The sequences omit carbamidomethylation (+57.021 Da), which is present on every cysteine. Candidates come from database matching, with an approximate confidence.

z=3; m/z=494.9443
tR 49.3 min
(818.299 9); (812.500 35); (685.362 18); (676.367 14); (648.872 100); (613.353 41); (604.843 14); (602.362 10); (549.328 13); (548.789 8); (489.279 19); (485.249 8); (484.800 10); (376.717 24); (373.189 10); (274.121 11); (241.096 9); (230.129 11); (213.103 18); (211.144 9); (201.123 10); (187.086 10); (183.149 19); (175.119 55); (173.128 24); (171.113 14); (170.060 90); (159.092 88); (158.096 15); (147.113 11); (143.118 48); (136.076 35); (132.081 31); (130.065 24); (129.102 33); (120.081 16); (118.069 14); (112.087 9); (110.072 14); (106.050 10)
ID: WAQERPLINLSR, probability 0.99
Mods: none
Precursor mass error: +0.5 ppm
Intensity explained: 49%
Precursor neutral mass: 1481.811 Da
Order not fixed by the main ion series: P6-L7, N9-S11
Ions assigned:
R-NH3 immonium 112.09
W immonium 159.09
internal-LS-CO 173.13
y1 175.12
internal-PL-CO 183.15
internal-LS 201.12
internal-PL 211.14
a2 230.13
y8++ 484.80
internal-AQER 485.25
y4 489.28
y9++ 549.33
y5 602.36
y10-NH3++ 604.84
y10++ 613.35
y11++ 648.87
y7 812.50

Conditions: Protease for the digest: trypsin. Instrument: Q Exactive; fragmentation: HCD.